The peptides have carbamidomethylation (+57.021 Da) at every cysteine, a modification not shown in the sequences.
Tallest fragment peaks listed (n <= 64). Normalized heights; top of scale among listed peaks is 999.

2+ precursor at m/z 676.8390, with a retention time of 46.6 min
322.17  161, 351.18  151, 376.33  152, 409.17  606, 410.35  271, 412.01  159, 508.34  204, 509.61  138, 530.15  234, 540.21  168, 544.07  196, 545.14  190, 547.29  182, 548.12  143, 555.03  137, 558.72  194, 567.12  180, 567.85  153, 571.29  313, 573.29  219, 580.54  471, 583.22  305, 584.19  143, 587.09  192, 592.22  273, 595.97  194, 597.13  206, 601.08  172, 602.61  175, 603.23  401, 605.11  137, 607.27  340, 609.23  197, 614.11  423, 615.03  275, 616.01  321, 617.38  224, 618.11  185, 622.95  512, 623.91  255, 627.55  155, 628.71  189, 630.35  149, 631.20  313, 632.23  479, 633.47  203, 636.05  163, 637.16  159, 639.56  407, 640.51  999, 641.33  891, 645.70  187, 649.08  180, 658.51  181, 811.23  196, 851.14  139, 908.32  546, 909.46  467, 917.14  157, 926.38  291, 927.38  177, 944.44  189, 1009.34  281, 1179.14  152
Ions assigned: y2 (322.17) | y3 (409.17) | y4 (508.34) | b7 (631.20) | y8 (908.32) | b10-H2O (926.38) | b10 (944.44) | y9 (1009.34)
Ranking: {"SNAATGETLVSFR": "99%"}
Modified residues: none
Calculated mass: 1351.6732 Da
Precursor mass error: -7.2 ppm
Species: Pseudomonas putida
Order not shown by the fragments: S1-A4, G6-E7, T8-L9, F12-R13

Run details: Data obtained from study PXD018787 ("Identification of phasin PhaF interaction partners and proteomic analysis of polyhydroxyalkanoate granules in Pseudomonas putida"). Derived from Pseudomonas putida KT2440. The study identifies proteins interacting with the PHA granule phasin PhaF in Pseudomonas putida KT2440 by His6-PhaF pull-down compared with no-bait controls on Ni-Sepharose. Separately, the PHA granule-associated proteome was determined using granules isolated by glycerol or sucrose gradient methods from cells grown under nitrogen-limited, PHA-accumulating conditions. Experimental condition: strain: KT2440; material: PHA granules; medium: M63 nitrogen-limited minimal medium with 15 mM sodium octanoate; time: 24 hours; extract: glycerol gradient granule isolation. Protein digestion was performed with trypsin. How were the spectra acquired? On LTQ Orbitrap Velos, using CID. Low-resolution MS/MS; allow 0.5 m/z on fragment masses.